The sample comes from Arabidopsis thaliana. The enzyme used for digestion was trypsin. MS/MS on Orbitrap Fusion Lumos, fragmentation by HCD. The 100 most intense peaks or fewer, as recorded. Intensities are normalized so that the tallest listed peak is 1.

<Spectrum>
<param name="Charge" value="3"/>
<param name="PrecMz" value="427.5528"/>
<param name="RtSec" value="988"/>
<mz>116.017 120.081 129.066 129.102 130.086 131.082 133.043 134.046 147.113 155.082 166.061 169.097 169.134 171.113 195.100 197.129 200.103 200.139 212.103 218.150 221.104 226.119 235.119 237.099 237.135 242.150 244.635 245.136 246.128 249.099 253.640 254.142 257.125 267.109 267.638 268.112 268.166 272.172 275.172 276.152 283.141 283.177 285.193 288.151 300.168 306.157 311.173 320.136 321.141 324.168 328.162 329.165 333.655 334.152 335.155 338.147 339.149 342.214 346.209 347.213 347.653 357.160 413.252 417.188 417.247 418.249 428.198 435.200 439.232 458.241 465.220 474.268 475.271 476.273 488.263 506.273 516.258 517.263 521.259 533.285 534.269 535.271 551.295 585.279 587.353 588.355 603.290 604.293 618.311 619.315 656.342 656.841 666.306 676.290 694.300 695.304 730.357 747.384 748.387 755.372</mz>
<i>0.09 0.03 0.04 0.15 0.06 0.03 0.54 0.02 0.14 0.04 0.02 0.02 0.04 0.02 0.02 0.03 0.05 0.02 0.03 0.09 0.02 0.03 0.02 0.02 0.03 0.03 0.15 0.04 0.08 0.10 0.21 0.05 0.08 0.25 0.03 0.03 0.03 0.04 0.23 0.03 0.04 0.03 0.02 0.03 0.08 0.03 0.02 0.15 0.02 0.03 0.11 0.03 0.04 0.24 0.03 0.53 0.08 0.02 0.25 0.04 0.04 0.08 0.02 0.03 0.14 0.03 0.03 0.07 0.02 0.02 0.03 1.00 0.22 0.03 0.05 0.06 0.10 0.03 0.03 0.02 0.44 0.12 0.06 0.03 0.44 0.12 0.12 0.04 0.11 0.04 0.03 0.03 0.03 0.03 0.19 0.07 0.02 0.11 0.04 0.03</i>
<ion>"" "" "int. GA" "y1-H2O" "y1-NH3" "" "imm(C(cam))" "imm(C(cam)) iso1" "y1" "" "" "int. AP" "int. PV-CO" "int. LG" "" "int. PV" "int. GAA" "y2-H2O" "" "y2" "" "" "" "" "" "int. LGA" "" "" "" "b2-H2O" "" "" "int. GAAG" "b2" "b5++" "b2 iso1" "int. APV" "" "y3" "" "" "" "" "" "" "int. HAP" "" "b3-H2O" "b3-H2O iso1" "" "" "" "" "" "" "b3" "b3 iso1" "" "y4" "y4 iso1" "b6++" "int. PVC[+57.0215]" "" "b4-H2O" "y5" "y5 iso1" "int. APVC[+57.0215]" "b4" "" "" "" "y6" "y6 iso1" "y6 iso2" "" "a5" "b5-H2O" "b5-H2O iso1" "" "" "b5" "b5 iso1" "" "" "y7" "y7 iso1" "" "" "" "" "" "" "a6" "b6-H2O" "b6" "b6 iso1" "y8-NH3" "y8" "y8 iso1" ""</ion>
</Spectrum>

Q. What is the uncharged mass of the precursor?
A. Mass (neutral) 1279.637 Da, computed as (m/z − 1.00728) × 3.

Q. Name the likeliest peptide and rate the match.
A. EHAPVC[+57.0215]LGAAGAK
P(correct): 99%

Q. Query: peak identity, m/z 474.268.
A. You are looking at y6 at m/z 474.268, which corresponds to the last 6 residues (GAAGAK), charge 1+.